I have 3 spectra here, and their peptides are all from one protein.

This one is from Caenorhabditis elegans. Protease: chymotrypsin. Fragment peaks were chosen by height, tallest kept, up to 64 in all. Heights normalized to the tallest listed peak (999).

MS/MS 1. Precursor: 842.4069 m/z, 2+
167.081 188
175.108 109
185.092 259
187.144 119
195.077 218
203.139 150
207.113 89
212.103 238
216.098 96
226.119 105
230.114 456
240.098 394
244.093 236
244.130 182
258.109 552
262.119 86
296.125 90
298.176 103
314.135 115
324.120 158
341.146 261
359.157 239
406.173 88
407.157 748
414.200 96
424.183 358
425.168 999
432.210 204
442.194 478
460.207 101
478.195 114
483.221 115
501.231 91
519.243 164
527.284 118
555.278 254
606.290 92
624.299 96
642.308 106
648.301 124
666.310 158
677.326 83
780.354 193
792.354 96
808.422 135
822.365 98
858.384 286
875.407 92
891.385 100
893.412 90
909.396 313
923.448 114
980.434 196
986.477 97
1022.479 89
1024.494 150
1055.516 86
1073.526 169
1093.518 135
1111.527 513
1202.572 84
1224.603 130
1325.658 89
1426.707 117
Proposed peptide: QETTISTDKSFNEAL
Estimated probability: 0.90
Close rivals: EQTTISTDKSFNEAL (0.05)
These differ by one swap of neighbours.
Marked peaks (top candidate): b2 (258.109) | y10 (1111.527) | b4-18 (442.194) | a2 (230.114) | b2-18 (240.098) | b8-18 (858.384) | b3-18 (341.146) | b5-18 (555.278) | b3 (359.157) | a4 (432.210) | y2 (203.139) | y9 (1024.494) | y7 (808.422) | y10-18 (1093.518) | y11 (1224.603) | y13 (1426.707) | y8 (923.448) | internal-SFNE (478.195) | b6-18 (642.308) | b4 (460.207) | b9-18 (986.477) | y12 (1325.658)

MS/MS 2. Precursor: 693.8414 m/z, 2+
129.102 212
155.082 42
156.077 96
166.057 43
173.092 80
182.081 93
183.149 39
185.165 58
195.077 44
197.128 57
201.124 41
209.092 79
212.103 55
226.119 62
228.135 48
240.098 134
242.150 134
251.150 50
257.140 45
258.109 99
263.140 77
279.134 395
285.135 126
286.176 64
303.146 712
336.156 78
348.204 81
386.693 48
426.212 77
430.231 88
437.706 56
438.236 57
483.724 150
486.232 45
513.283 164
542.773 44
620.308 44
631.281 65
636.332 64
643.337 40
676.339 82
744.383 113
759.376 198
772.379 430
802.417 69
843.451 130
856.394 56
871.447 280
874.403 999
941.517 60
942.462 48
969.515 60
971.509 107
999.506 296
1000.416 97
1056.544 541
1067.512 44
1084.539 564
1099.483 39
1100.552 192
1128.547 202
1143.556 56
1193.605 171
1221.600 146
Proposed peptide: DKSSRGQDPLHF
Estimated probability: 0.99
Marked peaks: b8 (874.403) | y2 (303.146) | b10 (1084.539) | a10 (1056.544) | b7 (759.376) | a11 (1193.605) | y4 (513.283) | b11 (1221.600) | y2-18 (285.135) | internal-PLH (348.204) | y11^2 (636.332) | b2-18 (226.119) | y10 (1143.556) | b8^2 (437.706) | b8-18 (856.394) | b9^2 (486.232) | b10^2 (542.773) | b10-17 (1067.512)

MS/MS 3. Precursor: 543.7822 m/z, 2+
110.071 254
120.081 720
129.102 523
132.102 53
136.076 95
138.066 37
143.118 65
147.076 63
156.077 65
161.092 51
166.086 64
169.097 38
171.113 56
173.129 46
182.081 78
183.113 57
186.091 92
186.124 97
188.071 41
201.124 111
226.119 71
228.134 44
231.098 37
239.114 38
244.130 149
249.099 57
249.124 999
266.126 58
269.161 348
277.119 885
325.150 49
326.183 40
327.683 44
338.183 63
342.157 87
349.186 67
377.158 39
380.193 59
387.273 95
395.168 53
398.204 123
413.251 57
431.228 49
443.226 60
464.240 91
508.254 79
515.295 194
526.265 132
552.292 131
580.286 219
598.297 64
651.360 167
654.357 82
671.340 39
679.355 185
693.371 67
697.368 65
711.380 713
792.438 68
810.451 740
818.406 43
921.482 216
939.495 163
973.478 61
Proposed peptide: FEVGKQEHL
Estimated probability: 0.99
Marked peaks: a2 (249.124) | b2 (277.119) | y7 (810.451) | immonium F (120.081) | y6 (711.380) | y2 (269.161) | immonium H (110.071) | y8-18 (921.482) | y8 (939.495) | y4 (526.265) | y3 (398.204) | internal-GK (186.124) | y5 (654.357) | y4-18 (508.254) | y7-18 (792.438) | y6-18 (693.371) | internal-GKQE (443.226) | y3-18 (380.193) | internal-VGKQ (413.251) | internal-QEH (395.168) | y1 (132.102) | y5^2 (327.683) | b7 (818.406) | internal-QEH-18 (377.158)

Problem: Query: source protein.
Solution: Ribosomal RNA processing protein 1 homolog (rrp-1, Q18674).

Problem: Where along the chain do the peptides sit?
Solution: QETTISTDKSFNEAL (148-162), FEVGKQEHL (251-259), DKSSRGQDPLHF (275-286).

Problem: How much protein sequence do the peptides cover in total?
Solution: The covered part amounts to 36 of 397 residues (9%).